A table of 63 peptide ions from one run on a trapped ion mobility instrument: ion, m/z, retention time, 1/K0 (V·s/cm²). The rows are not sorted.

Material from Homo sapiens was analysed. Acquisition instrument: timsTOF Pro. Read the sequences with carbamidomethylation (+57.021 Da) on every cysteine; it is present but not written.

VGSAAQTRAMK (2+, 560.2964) RT 4.8 min; 1/K0 = 0.920
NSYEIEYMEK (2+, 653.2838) RT 85.6 min; 1/K0 = 0.942
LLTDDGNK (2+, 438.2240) RT 18.8 min; 1/K0 = 0.807
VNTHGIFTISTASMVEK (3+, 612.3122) RT 59.3 min; 1/K0 = 0.880
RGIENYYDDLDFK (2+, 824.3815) RT 58.9 min; 1/K0 = 1.067
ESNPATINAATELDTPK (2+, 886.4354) RT 49.5 min; 1/K0 = 1.109
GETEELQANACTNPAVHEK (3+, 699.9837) RT 33.1 min; 1/K0 = 0.905
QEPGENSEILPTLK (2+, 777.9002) RT 54.7 min; 1/K0 = 1.016
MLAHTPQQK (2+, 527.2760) RT 12.8 min; 1/K0 = 0.877
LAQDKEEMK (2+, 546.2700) RT 7.7 min; 1/K0 = 0.885
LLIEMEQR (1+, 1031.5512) RT 48.0 min; 1/K0 = 1.294
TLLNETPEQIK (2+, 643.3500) RT 46.6 min; 1/K0 = 0.927
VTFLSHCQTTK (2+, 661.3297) RT 26.4 min; 1/K0 = 0.965
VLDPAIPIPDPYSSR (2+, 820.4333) RT 76.2 min; 1/K0 = 1.045
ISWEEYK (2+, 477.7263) RT 42.4 min; 1/K0 = 0.819
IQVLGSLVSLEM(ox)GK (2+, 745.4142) RT 76.7 min; 1/K0 = 1.024
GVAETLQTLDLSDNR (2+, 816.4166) RT 50.3 min; 1/K0 = 1.052
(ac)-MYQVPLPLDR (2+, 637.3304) RT 88.0 min; 1/K0 = 0.951
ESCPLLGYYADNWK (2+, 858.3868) RT 73.3 min; 1/K0 = 1.073
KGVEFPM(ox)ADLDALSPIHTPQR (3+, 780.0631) RT 78.5 min; 1/K0 = 0.929
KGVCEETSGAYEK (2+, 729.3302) RT 18.2 min; 1/K0 = 0.982
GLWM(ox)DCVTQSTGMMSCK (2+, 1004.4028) RT 60.6 min; 1/K0 = 1.158
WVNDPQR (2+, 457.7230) RT 21.4 min; 1/K0 = 0.784
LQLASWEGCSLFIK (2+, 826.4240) RT 83.6 min; 1/K0 = 1.079
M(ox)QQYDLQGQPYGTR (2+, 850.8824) RT 37.8 min; 1/K0 = 1.049
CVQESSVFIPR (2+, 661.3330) RT 47.6 min; 1/K0 = 0.968
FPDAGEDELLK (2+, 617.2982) RT 56.3 min; 1/K0 = 0.917
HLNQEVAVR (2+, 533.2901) RT 19.1 min; 1/K0 = 0.889
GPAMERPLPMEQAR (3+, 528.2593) RT 37.6 min; 1/K0 = 0.788
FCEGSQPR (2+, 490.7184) RT 16.5 min; 1/K0 = 0.828
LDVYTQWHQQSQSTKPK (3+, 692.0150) RT 35.7 min; 1/K0 = 0.928
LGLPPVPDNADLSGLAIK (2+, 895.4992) RT 72.6 min; 1/K0 = 1.154
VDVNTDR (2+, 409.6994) RT 15.2 min; 1/K0 = 0.763
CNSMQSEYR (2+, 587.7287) RT 18.2 min; 1/K0 = 0.897
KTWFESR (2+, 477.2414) RT 26.2 min; 1/K0 = 0.832
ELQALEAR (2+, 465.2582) RT 29.6 min; 1/K0 = 0.820
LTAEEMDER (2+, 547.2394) RT 27.4 min; 1/K0 = 0.880
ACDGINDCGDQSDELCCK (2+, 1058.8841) RT 36.1 min; 1/K0 = 1.159
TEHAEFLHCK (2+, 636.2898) RT 18.7 min; 1/K0 = 0.946
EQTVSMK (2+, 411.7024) RT 13.4 min; 1/K0 = 0.763
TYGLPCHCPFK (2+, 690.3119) RT 40.9 min; 1/K0 = 0.980
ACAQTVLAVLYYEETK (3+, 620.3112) RT 83.5 min; 1/K0 = 0.907
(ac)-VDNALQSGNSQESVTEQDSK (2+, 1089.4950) RT 41.5 min; 1/K0 = 1.173
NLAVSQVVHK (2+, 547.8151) RT 30.0 min; 1/K0 = 0.890
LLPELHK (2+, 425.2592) RT 32.2 min; 1/K0 = 0.802
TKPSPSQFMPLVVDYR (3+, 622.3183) RT 67.2 min; 1/K0 = 0.846
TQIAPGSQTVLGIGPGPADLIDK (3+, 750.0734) RT 79.9 min; 1/K0 = 0.935
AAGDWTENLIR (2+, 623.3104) RT 59.1 min; 1/K0 = 0.938
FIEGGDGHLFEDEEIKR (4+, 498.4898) RT 49.8 min; 1/K0 = 0.836
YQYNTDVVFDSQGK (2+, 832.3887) RT 51.3 min; 1/K0 = 1.070
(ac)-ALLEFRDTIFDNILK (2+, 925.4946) RT 101.4 min; 1/K0 = 1.257
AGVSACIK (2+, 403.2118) RT 21.1 min; 1/K0 = 0.760
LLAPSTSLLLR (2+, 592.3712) RT 69.4 min; 1/K0 = 0.937
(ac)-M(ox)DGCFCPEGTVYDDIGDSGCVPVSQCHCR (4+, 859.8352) RT 55.6 min; 1/K0 = 0.990
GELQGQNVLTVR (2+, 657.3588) RT 44.8 min; 1/K0 = 0.976
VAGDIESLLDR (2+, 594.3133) RT 64.2 min; 1/K0 = 0.910
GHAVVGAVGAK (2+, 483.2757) RT 14.6 min; 1/K0 = 0.840
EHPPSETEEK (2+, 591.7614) RT 3.6 min; 1/K0 = 0.897
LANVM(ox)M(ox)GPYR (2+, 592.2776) RT 30.2 min; 1/K0 = 0.882
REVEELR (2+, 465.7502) RT 20.8 min; 1/K0 = 0.835
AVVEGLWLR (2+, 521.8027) RT 64.1 min; 1/K0 = 0.867
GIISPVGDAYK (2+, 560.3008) RT 46.9 min; 1/K0 = 0.903
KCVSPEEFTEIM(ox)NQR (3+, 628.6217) RT 43.3 min; 1/K0 = 0.926